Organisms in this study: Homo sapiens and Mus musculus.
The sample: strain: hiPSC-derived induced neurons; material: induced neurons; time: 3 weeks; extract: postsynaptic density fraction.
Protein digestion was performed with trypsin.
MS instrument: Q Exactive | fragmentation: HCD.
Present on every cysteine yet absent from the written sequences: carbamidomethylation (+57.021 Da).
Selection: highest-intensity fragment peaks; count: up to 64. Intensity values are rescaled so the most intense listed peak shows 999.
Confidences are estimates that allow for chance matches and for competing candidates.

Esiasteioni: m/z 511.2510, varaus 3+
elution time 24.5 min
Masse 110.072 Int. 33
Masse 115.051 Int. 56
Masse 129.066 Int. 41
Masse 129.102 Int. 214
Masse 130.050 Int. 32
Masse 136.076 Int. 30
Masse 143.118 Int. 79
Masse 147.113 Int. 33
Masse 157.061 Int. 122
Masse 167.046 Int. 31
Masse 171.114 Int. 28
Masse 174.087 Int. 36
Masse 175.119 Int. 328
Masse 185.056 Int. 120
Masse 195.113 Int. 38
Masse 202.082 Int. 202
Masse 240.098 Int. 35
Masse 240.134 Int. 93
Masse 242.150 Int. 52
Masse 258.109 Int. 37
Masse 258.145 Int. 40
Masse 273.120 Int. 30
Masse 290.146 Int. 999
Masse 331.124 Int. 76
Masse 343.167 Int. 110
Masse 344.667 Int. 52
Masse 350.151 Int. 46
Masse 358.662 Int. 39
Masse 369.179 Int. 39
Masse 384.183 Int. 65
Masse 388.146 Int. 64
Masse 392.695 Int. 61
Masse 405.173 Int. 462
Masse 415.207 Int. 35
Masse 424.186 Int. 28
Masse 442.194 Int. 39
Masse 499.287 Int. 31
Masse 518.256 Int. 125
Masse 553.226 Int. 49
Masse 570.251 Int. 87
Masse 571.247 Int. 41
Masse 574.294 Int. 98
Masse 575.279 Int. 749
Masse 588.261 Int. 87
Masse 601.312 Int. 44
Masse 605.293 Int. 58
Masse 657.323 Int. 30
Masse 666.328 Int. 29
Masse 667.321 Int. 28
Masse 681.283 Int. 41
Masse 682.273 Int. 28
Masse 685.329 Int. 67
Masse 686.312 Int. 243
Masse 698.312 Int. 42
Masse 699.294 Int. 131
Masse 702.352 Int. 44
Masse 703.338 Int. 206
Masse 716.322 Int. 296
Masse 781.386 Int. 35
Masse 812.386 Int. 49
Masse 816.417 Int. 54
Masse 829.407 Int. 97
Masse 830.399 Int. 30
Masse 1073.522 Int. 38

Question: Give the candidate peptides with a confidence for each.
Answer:
1) SNEKEQLQGLN[Deamidated]DR - 99%

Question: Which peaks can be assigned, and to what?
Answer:
ion	m/z
internal GL-CO	143.12
internal GL	171.11
a2	174.09
y1	175.12
b2-NH3	185.06
b2	202.08
internal EQ-H2O	240.10
internal EK-H2O	240.13
internal QL	242.15
internal EQ	258.11
internal EK	258.15
y2-NH3	273.12
y2	290.15
b3	331.12
y6-H2O++	343.17
b6-NH3++	350.15
b6++	358.66
y3-NH3	388.15
y3	405.17
b7++	415.21
b4-NH3	442.19
internal KEQL	499.29
y4	518.26
b5-H2O	570.25
y5	575.28
b5	588.26
y10++	601.31
y11-NH3++	657.32
y6-H2O	685.33
y6-NH3	686.31
b6-H2O	698.31
b6-NH3	699.29
y6	703.34
b6	716.32
b7-NH3	812.39
y7	816.42
b7	829.41
y9	1073.52